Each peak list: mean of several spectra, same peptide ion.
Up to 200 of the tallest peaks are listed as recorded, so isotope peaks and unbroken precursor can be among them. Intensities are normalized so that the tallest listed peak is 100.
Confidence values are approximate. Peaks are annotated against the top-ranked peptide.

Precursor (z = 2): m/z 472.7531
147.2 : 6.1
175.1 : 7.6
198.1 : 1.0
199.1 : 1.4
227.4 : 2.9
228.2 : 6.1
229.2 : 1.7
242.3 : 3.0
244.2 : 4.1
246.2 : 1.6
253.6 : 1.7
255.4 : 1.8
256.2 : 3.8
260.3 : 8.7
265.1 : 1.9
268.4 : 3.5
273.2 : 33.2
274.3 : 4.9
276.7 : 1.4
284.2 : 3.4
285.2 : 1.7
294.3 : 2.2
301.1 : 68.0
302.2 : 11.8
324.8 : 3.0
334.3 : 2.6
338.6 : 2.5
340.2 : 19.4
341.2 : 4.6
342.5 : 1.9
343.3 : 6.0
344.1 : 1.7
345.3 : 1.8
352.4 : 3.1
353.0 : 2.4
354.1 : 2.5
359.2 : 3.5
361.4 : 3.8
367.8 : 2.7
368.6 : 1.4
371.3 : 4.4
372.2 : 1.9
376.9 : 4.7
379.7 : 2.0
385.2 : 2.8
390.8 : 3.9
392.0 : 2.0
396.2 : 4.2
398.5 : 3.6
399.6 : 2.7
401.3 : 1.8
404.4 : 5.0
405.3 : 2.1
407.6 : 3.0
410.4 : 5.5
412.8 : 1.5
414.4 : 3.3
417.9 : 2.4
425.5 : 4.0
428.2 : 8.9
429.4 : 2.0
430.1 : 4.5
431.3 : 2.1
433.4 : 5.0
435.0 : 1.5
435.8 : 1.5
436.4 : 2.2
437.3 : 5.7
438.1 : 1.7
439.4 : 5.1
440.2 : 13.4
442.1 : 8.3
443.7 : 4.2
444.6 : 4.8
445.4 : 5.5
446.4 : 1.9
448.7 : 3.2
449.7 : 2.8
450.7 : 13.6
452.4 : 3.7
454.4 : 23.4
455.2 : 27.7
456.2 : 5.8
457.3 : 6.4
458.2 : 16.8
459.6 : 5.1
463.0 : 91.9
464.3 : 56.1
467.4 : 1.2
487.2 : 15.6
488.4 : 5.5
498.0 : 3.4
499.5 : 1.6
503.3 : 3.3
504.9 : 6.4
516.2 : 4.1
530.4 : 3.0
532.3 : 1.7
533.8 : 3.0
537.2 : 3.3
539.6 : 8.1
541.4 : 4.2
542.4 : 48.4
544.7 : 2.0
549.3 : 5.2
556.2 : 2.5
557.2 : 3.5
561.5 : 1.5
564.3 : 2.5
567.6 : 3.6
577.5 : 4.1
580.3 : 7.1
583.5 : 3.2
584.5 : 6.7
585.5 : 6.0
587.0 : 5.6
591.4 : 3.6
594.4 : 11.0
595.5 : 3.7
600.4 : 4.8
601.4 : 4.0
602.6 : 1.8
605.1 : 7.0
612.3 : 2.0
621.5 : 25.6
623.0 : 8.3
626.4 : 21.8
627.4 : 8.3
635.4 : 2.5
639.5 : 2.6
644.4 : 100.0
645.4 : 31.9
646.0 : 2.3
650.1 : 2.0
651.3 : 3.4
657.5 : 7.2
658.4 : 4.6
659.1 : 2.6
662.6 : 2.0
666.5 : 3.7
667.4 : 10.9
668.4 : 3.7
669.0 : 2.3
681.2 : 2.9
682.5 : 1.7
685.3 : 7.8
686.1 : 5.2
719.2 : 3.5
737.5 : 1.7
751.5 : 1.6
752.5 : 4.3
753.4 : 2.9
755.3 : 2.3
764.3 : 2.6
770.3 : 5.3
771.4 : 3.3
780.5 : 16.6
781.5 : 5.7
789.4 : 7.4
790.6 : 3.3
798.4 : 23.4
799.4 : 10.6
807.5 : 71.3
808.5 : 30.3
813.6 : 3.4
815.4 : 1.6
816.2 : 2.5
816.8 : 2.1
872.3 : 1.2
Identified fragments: y1 at 147.2, y2 at 260.3, a2 at 273.2, b2 at 301.1, y4-H2O at 440.2, y4 at 458.2, b3 at 487.2, b3+i at 488.4, y5-H2O at 626.4, y5-H2O+i at 627.4, y5 at 644.4, y5+i at 645.4, b5 at 685.3, y6-H2O at 789.4, y6-H2O+i at 790.6, b6 at 798.4, b6+i at 799.4, y6 at 807.5, y6+i at 808.5
Likeliest peptide: HYWPTLK
Estimated probability: 99%
Modified residues: none
Molecular formula: C47H65N11O10
Cleavages seen: 5 of 6
Protein match: Uncharacterized protein C4G9.14 (SPAC4G9.14, Q10244)
Residues: 167-173
Organism: Schizosaccharomyces pombe
Order not shown by the fragments: P4-T5

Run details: Derived from Schizosaccharomyces pombe. Acquired with CID fragmentation. Expect fragment mass errors of up to 0.5 m/z.